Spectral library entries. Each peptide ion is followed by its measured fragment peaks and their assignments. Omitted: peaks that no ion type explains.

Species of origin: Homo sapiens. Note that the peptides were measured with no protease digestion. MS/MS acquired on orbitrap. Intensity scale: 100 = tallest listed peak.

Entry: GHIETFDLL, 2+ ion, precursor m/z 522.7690
mz 74.0608, intensity 3, label Imm-T
mz 84.0450, intensity 3, label Imm-E-18
mz 86.0970, intensity 100, label Imm-L/I
mz 102.0554, intensity 3, label Imm-E
mz 120.0811, intensity 30, label Imm-F
mz 132.1021, intensity 19, label y1
mz 195.0879, intensity 8, label b2
mz 245.1861, intensity 5, label y2
mz 308.1713, intensity 6, label b3
mz 437.2141, intensity 6, label b4
mz 520.2536, intensity 3, label b5-18
mz 538.2623, intensity 6, label b5
mz 667.3145, intensity 2, label b6-18
mz 685.3320, intensity 2, label b6
mz 782.3487, intensity 2, label b7-18
mz 800.3561, intensity 25, label b7
mz 913.4429, intensity 3, label b8
ID confidence: highly likely

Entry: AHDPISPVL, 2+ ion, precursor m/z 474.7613
mz 70.0658, intensity 58, label Imm-P
mz 72.0815, intensity 27, label Imm-V
mz 86.0970, intensity 100, label Imm-L/I
mz 110.0716, intensity 8, label Imm-H
mz 132.1021, intensity 37, label y1
mz 169.1338, intensity 10, label int PV-28
mz 197.1285, intensity 10, label int PV
mz 201.1232, intensity 6, label int IS
mz 209.1034, intensity 7, label b2
mz 213.1599, intensity 17, label y2-18
mz 231.1704, intensity 4, label y2
mz 324.1302, intensity 16, label b3
mz 328.2235, intensity 6, label y3
mz 534.2701, intensity 4, label b5
mz 603.2888, intensity 51, label b6-18
mz 621.2992, intensity 20, label b6
mz 700.3409, intensity 12, label b7-18
mz 817.4251, intensity 4, label b8
ID confidence: almost certain

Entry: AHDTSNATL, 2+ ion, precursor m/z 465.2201
mz 74.0607, intensity 100, label Imm-T
mz 86.0970, intensity 79, label Imm-L/I
mz 87.0558, intensity 8, label Imm-N
mz 110.0716, intensity 16, label Imm-H
mz 132.1021, intensity 68, label y1
mz 161.0925, intensity 16, label int TS-28
mz 181.1087, intensity 9, label a2
mz 189.0876, intensity 12, label int TS
mz 209.1034, intensity 47, label b2
mz 215.1392, intensity 9, label y2-18
mz 233.1497, intensity 56, label y2
mz 304.6248, intensity 6, label b6-18^2
mz 324.1307, intensity 12, label b3
mz 399.6719, intensity 8, label b8^2
mz 420.6958, intensity 7, label y8-18^2
mz 425.1773, intensity 11, label b4
mz 608.2434, intensity 14, label b6-18
mz 626.2527, intensity 48, label b6
mz 669.2935, intensity 8, label a7
mz 680.2637, intensity 9, label b7-17
mz 697.2899, intensity 96, label b7
mz 780.3289, intensity 27, label b8-18
mz 798.3358, intensity 13, label b8
ID confidence: almost certain